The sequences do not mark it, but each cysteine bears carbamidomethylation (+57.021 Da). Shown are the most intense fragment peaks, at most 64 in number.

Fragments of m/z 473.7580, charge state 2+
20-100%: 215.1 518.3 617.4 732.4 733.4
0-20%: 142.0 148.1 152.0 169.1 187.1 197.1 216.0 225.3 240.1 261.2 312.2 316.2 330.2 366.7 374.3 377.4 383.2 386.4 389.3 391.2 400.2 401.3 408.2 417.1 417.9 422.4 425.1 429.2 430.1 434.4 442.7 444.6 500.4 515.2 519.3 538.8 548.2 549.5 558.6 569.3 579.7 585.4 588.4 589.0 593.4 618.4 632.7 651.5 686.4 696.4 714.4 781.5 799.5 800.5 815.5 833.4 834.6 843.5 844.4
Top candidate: LTDVEKLE (confidence 99%)
Modified residues: none
Formula: C41H71N9O16
Monoisotopic mass: 945.5019 Da
Mass error: -0.5 ppm
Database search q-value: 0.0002
Organism: Schizosaccharomyces pombe
Order not fixed by the main ion series: none
Matched peaks: 732.4 y6, 518.3 y4, 215.1 b2, 617.4 y5, 733.4 y6 isotope, 187.1 a2, 833.4 y7, 799.5 b7, 401.3 a4, 429.2 b4, 330.2 b3, 312.2 b3-H2O, 389.3 y3, 618.4 y5 isotope, 519.3 y4 isotope, 148.1 y1, 500.4 y4-H2O, 800.5 b7 isotope, 834.6 y7 isotope, 686.4 b6, 714.4 y6-H2O, 781.5 b7-H2O, 815.5 y7-H2O, 261.2 y2, 366.7 y6²⁺, 430.1 b4 isotope

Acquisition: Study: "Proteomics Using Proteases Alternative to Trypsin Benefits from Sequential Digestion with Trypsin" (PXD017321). Taxonomy: Schizosaccharomyces pombe OY26. Conditions of this sample: strain: oy26; material: whole cell lysate; extract: in-gel digest with GluC. The digestion used Glu-C. Tandem mass spectra were obtained on LTQ Orbitrap Elite by means of CID fragmentation. The fragment scans are low resolution (about ±0.5 m/z).